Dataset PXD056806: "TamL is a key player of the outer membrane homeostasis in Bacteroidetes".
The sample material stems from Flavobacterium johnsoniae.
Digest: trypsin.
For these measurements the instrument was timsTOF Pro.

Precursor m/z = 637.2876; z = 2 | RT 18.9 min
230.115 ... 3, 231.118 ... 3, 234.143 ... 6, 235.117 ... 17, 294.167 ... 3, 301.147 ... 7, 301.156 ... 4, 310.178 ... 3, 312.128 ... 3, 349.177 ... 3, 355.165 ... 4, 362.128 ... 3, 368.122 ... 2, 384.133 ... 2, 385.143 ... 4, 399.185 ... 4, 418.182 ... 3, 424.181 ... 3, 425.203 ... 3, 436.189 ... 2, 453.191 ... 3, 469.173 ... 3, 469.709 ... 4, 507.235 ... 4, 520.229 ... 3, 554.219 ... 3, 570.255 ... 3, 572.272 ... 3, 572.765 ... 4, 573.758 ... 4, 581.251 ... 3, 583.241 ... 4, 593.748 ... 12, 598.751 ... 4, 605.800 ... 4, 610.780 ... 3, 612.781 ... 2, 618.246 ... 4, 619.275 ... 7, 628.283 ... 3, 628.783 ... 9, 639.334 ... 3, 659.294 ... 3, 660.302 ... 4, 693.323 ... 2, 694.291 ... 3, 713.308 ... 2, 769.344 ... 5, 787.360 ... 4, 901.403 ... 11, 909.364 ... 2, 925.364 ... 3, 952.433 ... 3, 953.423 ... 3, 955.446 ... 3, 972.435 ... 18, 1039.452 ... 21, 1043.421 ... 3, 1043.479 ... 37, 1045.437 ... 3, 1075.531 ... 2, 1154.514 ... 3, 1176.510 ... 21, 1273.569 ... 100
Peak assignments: y2 +SK (234.143); y3 +D (349.177); y5 +SA (507.235); y6 +W (693.323); y9 +MGA (952.433); y10 +S (1039.452); y10(2+) (520.229); y11 +H (1176.510); b2 +PH (235.117); b4 +SM (453.191); b6 +GA (581.251); precursor-H2O(2+) (628.283); precursor-NH3(2+) (628.783); precursor (1273.569)
Rank 1: PHSMGAWSADSK
Match probability: 0.99
Modified residues: none | Chemical formula: C54H80N16O18S | Theoretical neutral mass: 1272.5557 Da | Precursor error: +3.9 ppm | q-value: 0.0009 | Observed mass: 1272.561 Da | Cleavage: one end was not made by the enzyme | Order taken from the database: G5-A6, S8-A9, S11-K12